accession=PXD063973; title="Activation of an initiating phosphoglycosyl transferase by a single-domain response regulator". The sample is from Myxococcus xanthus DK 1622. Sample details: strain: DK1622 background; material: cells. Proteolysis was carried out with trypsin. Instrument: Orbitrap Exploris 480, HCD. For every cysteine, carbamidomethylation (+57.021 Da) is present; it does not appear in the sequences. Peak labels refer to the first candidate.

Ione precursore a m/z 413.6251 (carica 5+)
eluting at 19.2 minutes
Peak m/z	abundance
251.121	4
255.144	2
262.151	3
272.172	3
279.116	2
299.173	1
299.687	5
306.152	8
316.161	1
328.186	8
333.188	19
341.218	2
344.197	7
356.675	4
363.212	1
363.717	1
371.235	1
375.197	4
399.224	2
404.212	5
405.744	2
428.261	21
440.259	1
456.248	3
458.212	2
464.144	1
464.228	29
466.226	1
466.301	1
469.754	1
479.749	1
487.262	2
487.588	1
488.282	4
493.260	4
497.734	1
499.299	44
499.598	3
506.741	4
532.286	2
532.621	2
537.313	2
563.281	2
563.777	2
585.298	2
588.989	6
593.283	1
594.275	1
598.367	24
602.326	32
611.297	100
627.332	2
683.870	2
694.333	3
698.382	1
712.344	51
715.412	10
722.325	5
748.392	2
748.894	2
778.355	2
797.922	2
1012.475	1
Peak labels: 778.355 = y8, 458.212 = y9^2, 1012.475 = y10, 506.741 = y10^2, 563.281 = y11^2, 627.332 = y12^2, 683.870 = y13^2, 456.248 = y13^3, 748.392 = y14^2, 797.922 = y15^2, 532.286 = y15^3, 588.989 = y17^3, 698.382 = b7, 497.734 = y10-H2O^2, 532.621 = y15^3 M+1, 563.777 = y11^2 M+1, 748.894 = y14^2 M+1
Rank 1: IGEGLVELKLPHGEHGGHGK
Assignment confidence: 0.90
Mods: none
Elemental formula: C91H146N28O27
Calculated monoisotopic mass: 2063.0912 Da
Mass error: -1.0 ppm
Bond coverage: 9 of 19
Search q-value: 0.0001
Protein: NADH-quinone oxidoreductase subunit I (nuoI, Q1D8T0)
Organism: Myxococcus xanthus
Probably co-isolated: DLVAGVPR [z=2] - 272.172 = y2, 328.186 = b3, 399.224 = b4, 428.261 = y4, 499.299 = y5, 598.367 = y6